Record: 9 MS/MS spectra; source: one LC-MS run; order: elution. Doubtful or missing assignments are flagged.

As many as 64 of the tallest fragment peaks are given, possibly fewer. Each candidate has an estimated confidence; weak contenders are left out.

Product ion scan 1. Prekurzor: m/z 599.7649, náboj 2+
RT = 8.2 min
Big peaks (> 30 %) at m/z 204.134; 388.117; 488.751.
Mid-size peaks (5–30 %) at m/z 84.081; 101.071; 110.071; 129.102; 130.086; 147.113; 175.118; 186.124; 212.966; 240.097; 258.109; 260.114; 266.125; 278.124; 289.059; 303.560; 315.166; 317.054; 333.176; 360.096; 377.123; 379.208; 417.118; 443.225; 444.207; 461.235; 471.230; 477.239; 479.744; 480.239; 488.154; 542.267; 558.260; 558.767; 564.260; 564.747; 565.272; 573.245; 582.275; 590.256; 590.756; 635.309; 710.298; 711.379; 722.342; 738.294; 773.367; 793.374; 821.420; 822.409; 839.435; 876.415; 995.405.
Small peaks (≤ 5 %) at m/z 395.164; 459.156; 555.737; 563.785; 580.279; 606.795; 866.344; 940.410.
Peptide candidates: {"AC(triox)HQLHQEGK": "highly likely"}
Calculated mass: 1197.5197 Da
Precursor error: -3.7 ppm
Explained intensity: 60%
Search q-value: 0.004
Measured neutral mass: 1197.515 Da
Peak assignments: 84.081 (immonium K-NH3), 101.071 (immonium Q), 110.071 (immonium H), 129.102 (y1-H2O), 130.086 (y1-NH3), 147.113 (y1), 186.124 (y2-H2O), 204.134 (y2), 240.097 (QE-H2O internal), 258.109 (QE internal), 266.125 (HQ internal), 289.059 (C(triox)H internal), 315.166 (y3-H2O), 333.176 (y3), 360.096 (b3), 379.208 (HQL internal), 395.164 (HQE internal), 417.118 (C(triox)HQ internal), 443.225 (y4-H2O), 444.207 (y4-NH3), 461.235 (y4), 479.744 (y8-H2O++), 480.239 (y8-NH3++), 488.154 (b4), 488.751 (y8++), 555.737 (y9-NH3++), 580.279 (y5-H2O), 590.756 (precursor-H2O++), 710.298 (a6), 711.379 (y6), 738.294 (b6), 821.420 (y7-H2O), 822.409 (y7-NH3), 839.435 (y7), 866.344 (b7), 995.405 (b8)

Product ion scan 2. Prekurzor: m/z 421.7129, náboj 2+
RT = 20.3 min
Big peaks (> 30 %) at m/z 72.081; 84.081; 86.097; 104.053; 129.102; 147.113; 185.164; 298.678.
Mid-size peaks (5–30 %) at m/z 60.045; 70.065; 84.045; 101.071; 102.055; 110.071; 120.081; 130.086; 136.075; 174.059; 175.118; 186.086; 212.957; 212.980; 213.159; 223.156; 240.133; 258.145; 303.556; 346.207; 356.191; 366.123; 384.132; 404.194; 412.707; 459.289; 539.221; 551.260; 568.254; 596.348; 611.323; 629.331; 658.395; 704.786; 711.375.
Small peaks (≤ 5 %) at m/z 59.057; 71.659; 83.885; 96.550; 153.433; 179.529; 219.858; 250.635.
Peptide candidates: {"MDHIAQK": "almost certain"}
Calculated mass: 841.4116 Da
Precursor error: -0.4 ppm
Explained intensity: 61%
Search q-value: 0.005
Protein's organism: Bos taurus
Measured neutral mass: 841.411 Da
Peak assignments: 84.045 (immonium Q-NH3), 84.081 (immonium K-NH3), 86.097 (immonium L/I), 101.071 (immonium Q), 104.053 (immonium M), 110.071 (immonium H), 129.102 (y1-H2O), 130.086 (y1-NH3), 147.113 (y1), 258.145 (y2-NH3), 298.678 (y5++), 346.207 (y3), 356.191 (y6++), 366.123 (b3-H2O), 384.132 (b3), 412.707 (precursor-H2O++), 459.289 (y4), 568.254 (b5), 596.348 (y5), 711.375 (y6)

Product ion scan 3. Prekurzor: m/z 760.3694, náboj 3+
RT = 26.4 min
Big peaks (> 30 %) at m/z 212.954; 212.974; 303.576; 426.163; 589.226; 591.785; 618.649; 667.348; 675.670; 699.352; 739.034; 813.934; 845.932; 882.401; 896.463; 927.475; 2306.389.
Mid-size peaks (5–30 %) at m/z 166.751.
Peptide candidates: {"RPLGQM(ox)RPDDSKPPVYGAC(triox)K": "less likely"}
Measured neutral mass: 2278.086 Da
Peak assignments: 426.163 (y4), 589.226 (y5), 591.785 (b10++), 699.352 (b6), 739.034 (precursor-CH4SO+++), 845.932 (b15++), 882.401 (y8), 927.475 (b16++)

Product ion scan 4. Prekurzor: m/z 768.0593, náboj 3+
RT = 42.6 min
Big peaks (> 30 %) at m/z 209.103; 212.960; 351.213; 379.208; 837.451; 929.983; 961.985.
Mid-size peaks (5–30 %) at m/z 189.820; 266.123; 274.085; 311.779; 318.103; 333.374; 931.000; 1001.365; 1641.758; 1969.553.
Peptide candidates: {"HAGLPPLGSTDSM(ox)ALGPRPGPEK as its M+1 isotope": "about even"}
Measured neutral mass: 2301.156 Da (M+1 peak)
Peak assignments: 209.103 (b2), 266.123 (b3), 351.213 (a4), 379.208 (b4), 837.451 (y8), 929.983 (y19-CH4SO++), 961.985 (y19++)

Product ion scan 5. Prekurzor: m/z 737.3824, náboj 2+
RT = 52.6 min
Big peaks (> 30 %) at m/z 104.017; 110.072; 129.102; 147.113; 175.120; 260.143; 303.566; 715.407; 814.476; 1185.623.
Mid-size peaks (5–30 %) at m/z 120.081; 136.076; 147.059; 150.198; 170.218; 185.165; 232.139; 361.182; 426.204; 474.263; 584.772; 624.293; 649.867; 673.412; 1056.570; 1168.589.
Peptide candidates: {"C(pam)IENQVLQLEGR as its M+1 isotope": "almost certain"}
Calculated mass: 1471.7453 Da
Explained intensity: 52%
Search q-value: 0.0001
Protein's organism: Bos taurus
Measured neutral mass: 1472.750 Da (M+1 peak)
Peak assignments: 147.059 (a1), 175.120 (y1), 232.139 (y2), 260.143 (a2), 361.182 (y3), 474.263 (y4), 649.867 (y11++), 715.407 (y6), 814.476 (y7), 1056.570 (y9), 1168.589 (y10-NH3), 1185.623 (y10)

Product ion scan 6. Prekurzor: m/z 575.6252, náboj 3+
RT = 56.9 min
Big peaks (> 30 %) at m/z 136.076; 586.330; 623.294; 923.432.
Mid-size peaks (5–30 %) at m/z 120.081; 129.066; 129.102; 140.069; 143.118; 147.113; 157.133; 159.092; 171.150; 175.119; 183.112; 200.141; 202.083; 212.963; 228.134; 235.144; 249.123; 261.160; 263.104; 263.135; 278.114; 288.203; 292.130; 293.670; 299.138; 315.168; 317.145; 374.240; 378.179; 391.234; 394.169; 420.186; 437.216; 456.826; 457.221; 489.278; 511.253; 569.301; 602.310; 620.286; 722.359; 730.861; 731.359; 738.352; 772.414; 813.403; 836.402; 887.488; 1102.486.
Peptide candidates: {"YNVGWYQQVPGSGLR as its M+1 isotope": "highly likely"}
Calculated mass: 1722.8478 Da
Explained intensity: 40%
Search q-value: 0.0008
Measured neutral mass: 1723.854 Da (M+1 peak)
Peak assignments: 136.076 (immonium Y), 159.092 (immonium W), 175.119 (y1), 202.083 (GSG internal), 278.114 (b2), 288.203 (y2), 293.670 (y6++), 299.138 (PGSG internal), 315.168 (GSGL internal), 420.186 (YQQ internal), 457.221 (NVGW internal), 489.278 (y5), 569.301 (y6-NH3), 586.330 (y6), 620.286 (b5)

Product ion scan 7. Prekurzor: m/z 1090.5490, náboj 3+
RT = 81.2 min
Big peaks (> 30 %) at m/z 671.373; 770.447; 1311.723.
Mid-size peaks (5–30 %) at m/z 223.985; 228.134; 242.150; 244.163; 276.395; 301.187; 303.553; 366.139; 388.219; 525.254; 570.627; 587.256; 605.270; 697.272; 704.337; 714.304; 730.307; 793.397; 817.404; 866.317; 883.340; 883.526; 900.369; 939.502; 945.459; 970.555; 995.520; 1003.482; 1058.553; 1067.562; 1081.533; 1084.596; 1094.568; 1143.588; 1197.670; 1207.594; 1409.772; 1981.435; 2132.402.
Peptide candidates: {"NEQDNLGEPEYSQVIQINLNSIVPSVSGPK as its M+1 isotope": "highly likely"}
Calculated mass: 3267.6259 Da
Explained intensity: 59%
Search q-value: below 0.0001
Protein's organism: Bos taurus
Measured neutral mass: 3268.625 Da (M+1 peak)
Peak assignments: 228.134 (NL internal), 242.150 (IQ internal), 244.163 (y2), 301.187 (y3), 388.219 (y4), 671.373 (y7), 697.272 (b6-NH3), 714.304 (b6), 770.447 (y8), 883.340 (b8-NH3), 883.526 (y9), 900.369 (b8), 970.555 (y10), 1067.562 (y11-NH3), 1084.596 (y11), 1197.670 (y12), 1311.723 (y13)

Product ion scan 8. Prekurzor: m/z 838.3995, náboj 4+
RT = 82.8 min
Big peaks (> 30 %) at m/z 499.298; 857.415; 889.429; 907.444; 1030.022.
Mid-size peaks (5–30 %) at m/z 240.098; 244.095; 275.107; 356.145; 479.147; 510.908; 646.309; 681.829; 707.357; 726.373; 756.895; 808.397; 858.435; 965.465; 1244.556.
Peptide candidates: {"APLDTVEYPEEQYVSDVLNYVDHGDPQVR as its M+3 isotope": "about even"}
Measured neutral mass: 3349.569 Da (M+3 peak)
Peak assignments: 356.145 (PEE internal), 499.298 (y4), 726.373 (b7), 808.397 (y7), 857.415 (y15++), 889.429 (b8), 1244.556 (b11)

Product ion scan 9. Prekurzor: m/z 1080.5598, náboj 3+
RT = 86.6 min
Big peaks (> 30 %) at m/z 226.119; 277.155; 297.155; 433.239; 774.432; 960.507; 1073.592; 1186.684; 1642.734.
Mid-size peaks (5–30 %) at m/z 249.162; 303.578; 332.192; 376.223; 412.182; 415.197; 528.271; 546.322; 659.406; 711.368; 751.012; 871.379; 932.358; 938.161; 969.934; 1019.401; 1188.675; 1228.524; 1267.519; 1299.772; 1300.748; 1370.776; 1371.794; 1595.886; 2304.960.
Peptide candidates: {"YLVTFSPLM(ox)DTQDDPQAIIIWDILTGQK as its M+2 isotope": "highly likely"}
Calculated mass: 3236.6315 Da
Explained intensity: 74%
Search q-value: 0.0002
Protein's organism: Bos taurus
Measured neutral mass: 3238.658 Da (M+2 peak)
Peak assignments: 226.119 (PQ internal), 249.162 (a2), 277.155 (b2), 297.155 (PQA internal), 332.192 (y3), 376.223 (b3), 412.182 (DPQA internal), 415.197 (IWD internal), 433.239 (y4), 546.322 (y5), 659.406 (y6), 711.368 (b6), 774.432 (y7), 960.507 (y8), 1073.592 (y9), 1186.684 (y10), 1299.772 (y11), 1595.886 (y14), 1642.734 (b14)

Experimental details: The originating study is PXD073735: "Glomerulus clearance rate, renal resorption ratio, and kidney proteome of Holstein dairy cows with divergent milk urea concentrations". Sample: Bos taurus. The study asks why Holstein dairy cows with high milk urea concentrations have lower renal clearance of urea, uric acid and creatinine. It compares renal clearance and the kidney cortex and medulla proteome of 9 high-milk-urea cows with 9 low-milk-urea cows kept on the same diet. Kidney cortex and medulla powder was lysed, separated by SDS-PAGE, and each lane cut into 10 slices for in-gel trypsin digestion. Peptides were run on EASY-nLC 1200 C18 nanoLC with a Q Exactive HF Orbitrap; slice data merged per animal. Conditions of this sample: strain: German Holstein; material: kidney cortex and medulla; medium: total mixed ration, 15% crude protein. Proteolytic enzyme: trypsin. Measured on Q Exactive HF.